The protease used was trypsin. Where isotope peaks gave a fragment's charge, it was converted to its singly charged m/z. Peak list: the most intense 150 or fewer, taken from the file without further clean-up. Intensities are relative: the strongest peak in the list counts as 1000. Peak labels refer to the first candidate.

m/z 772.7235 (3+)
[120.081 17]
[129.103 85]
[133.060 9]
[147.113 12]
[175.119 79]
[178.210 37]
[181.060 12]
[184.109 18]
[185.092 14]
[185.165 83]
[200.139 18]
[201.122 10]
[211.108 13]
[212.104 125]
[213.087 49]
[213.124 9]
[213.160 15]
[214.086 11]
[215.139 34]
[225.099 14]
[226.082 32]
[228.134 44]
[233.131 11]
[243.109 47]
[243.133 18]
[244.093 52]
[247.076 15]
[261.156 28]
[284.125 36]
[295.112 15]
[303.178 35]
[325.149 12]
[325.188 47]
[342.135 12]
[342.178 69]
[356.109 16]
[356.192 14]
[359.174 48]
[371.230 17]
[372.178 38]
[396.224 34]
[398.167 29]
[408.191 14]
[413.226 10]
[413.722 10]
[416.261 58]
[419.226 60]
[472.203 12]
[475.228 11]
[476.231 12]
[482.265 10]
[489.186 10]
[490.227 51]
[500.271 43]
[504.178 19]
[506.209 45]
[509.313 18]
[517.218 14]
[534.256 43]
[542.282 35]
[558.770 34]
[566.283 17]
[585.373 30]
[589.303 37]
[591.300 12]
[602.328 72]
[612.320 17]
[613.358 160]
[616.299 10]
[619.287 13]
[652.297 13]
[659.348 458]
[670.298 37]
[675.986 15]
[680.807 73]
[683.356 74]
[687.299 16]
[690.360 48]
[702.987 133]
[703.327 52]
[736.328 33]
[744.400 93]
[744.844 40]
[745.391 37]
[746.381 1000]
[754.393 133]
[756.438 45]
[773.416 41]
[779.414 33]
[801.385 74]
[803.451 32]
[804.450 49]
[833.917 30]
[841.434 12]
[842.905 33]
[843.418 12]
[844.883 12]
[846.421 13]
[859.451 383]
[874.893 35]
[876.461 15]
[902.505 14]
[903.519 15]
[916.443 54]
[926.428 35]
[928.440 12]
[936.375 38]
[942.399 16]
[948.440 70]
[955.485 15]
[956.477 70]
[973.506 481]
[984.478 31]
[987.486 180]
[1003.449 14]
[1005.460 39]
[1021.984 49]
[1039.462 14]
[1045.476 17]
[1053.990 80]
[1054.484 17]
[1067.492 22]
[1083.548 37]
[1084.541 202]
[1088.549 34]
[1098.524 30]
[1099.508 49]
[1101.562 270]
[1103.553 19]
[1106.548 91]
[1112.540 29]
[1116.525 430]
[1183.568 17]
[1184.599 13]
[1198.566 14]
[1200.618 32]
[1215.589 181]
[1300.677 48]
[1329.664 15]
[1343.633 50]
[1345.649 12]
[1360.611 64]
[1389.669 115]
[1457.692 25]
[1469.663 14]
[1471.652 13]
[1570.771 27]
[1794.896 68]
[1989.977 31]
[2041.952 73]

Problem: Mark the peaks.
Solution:
y7	746.38
y9	973.51
y6	659.35
b9	1116.53
y8	859.45
y10	1101.56
y10-NH3	1084.54
b10	1215.59
b8	987.49
b5	613.36
b6	744.40
y1	175.12
y5	602.33
y9-NH3	956.48
internal VQN	342.18
y3	416.26
internal DQ	244.09
b11	1343.63
b9-NH3	1099.51
internal QN	243.11
internal VQ	228.13
b4	500.27
internal IEE	372.18
y10-H2O	1083.55
y10-H2O²⁺	542.28
y2	303.18
b9²⁺	558.77
internal IE-CO	215.14
y11	1200.62
b9-H2O	1098.52
b13	1570.77
b12	1457.69
internal MDQE	504.18
internal VQ-CO	200.14
internal IE	243.13
b3	371.23
y9-H2O	955.49
y12	1329.66
internal MD	247.08
internal QNL	356.19
b10-NH3	1198.57
internal DQEV	472.20
b4-H2O	482.27
internal LS	201.12

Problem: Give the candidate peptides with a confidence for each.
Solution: KIEEIMDQEVQNLSGGELQR
Estimated probability: 99%
Next best: -

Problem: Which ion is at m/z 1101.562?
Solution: Identity of m/z 1101.562: y10 - the last 10 residues (QNLSGGELQR), charge 1+.